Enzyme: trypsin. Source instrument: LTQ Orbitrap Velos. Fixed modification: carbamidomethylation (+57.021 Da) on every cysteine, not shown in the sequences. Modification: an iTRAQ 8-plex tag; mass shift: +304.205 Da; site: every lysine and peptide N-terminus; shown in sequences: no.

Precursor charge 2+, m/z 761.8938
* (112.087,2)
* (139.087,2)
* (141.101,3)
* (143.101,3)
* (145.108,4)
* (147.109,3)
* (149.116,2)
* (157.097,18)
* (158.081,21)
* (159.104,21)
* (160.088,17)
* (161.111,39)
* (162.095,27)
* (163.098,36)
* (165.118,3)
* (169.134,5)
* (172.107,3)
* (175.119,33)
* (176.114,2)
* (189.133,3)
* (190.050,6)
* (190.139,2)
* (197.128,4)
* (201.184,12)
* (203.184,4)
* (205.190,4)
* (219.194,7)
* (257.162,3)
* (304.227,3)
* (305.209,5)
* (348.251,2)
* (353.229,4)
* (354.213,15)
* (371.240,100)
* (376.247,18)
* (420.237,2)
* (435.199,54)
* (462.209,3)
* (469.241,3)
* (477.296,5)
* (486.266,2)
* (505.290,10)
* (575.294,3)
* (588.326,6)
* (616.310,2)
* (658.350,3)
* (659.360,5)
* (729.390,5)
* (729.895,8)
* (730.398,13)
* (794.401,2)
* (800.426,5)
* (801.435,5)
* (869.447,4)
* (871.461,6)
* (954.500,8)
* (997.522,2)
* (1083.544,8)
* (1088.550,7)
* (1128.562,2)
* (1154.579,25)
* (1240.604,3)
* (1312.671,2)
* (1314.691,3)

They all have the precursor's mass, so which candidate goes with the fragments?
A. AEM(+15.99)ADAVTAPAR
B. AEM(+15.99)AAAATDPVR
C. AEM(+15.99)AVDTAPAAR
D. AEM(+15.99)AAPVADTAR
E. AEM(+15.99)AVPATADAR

B. Ion matches (b and y): 5 for A, 10 for B, 5 for C, 7 for D and 5 for E.

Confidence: very strong
What each peak is: immonium R-NH3 at 112.087 | y1 at 175.119 | y2-NH3 at 257.162 | a1 at 348.251 | y3-H2O at 353.229 | y3-NH3 at 354.213 | y3 at 371.240 | b1 at 376.247 | y4-NH3 at 469.241 | a2 at 477.296 | y4 at 486.266 | b2 at 505.290 | b3-CH4SO at 588.326 | y6 at 658.350 | y7 at 729.390 | parent-CH4SO++ at 729.895 | b5-CH4SO at 730.398 | b5 at 794.401 | y8 at 800.426 | b6-CH4SO at 801.435 | y9 at 871.461 | y10-CH4SO at 954.500 | y11-CH4SO at 1083.544 | b9-CH4SO at 1088.550